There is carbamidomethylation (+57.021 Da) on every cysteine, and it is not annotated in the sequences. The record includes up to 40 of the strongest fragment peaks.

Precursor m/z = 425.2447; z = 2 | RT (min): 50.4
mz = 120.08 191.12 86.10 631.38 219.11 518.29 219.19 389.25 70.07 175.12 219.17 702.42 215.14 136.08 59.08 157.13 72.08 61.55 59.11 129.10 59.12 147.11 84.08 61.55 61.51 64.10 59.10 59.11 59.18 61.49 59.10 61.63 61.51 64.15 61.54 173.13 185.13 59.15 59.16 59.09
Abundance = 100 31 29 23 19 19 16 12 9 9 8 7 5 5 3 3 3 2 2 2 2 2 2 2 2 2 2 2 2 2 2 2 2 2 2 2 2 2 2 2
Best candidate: FALETIR (confidence 99%)
Modified residues: none
Molecular formula: C39H64N10O11
Calculated monoisotopic mass: 848.4756 Da
Precursor mass error: -0.9 ppm
Explained intensity: 75%
Bond coverage: 5 of 6
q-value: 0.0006
Neutral mass: 848.475 Da
Order not fixed by the main ion series: T5-I6
Assigned peaks: 86.10 [imm L/I]; 120.08 [imm F]; 157.13 [int AL-CO]; 175.12 [y1]; 185.13 [int AL]; 191.12 [a2]; 215.14 [int TI]; 219.11 [b2]; 389.25 [y3]; 518.29 [y4]; 631.38 [y5]; 702.42 [y6]

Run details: The sample comes from Drosophila melanogaster. The protein sample was treated with trypsin for digestion. The instrument was Q Exactive HF, and the fragmentation method was HCD.